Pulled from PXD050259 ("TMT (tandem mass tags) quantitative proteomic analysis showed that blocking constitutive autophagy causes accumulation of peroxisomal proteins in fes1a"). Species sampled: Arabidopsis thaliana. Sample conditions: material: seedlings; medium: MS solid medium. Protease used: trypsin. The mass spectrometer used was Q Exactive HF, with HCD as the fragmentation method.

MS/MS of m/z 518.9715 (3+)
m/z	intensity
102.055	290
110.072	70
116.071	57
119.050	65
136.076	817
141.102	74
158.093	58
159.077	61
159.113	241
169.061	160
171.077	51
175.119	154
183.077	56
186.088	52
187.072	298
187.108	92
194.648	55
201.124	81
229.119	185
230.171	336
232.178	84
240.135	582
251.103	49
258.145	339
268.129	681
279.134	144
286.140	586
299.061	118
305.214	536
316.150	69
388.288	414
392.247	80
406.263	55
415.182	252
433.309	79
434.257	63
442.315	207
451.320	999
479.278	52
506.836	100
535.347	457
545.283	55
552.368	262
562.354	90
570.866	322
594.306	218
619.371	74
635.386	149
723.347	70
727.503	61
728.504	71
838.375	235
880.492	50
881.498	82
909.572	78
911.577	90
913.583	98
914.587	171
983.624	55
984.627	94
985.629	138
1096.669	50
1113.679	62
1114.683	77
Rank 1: [Acetyl]-GSVEAGEK[TMTpro]K[TMTpro] (prob. 0.99)
Intensity explained: 49%; Cleavages seen: 7 of 8
Marked peaks:
102.055	290	imm E
110.072	70	?
116.071	57	?
119.050	65	?
136.076	817	?
141.102	74	?
158.093	58	?
159.077	61	a2
159.113	241	?
169.061	160	b2-H2O
171.077	51	?
175.119	154	?
183.077	56	?
186.088	52	?
187.072	298	b2
187.108	92	?
194.648	55	?
201.124	81	?
229.119	185	?
230.171	336	?
232.178	84	?
240.135	582	?
251.103	49	?
258.145	339	a3
268.129	681	b3-H2O
279.134	144	?
286.140	586	b3
299.061	118	?
305.214	536	cleaved tag
316.150	69	internal SVE
388.288	414	?
392.247	80	?
406.263	55	?
415.182	252	b4
433.309	79	y1-H2O
434.257	63	?
442.315	207	y2++
451.320	999	y1
479.278	52	?
506.836	100	y3++
535.347	457	y4++
545.283	55	?
552.368	262	?
562.354	90	y5-NH3++
570.866	322	y5++
594.306	218	?
619.371	74	internal GEK[TMTpro]
635.386	149	y6++
723.347	70	?
727.503	61	?
728.504	71	?
838.375	235	?
880.492	50	?
881.498	82	?
909.572	78	?
911.577	90	?
913.583	98	?
914.587	171	?
983.624	55	?
984.627	94	?
985.629	138	?
1096.669	50	?
1113.679	62	?
1114.683	77	?